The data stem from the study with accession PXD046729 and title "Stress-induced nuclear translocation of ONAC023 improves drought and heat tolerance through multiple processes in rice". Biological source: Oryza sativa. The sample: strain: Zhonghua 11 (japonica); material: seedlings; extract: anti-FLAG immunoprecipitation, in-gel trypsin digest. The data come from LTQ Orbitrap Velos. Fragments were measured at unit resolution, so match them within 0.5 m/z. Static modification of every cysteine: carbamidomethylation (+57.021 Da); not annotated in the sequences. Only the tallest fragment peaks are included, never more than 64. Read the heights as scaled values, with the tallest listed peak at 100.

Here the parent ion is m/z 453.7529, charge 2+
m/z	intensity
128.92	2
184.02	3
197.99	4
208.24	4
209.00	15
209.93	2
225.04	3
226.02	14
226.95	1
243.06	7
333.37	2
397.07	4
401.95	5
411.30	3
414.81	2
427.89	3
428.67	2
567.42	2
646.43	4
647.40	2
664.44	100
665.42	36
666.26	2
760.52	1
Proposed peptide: KLM(ox)EEIK
Chance of being right: 0.95
PTMs: oxidation on M3 | Theoretical neutral mass: 905.4892 Da | Precursor neutral mass: 905.491 Da
Fragment matches: b2-NH3 = 225.04, y5 = 665.42, y5 13C = 666.26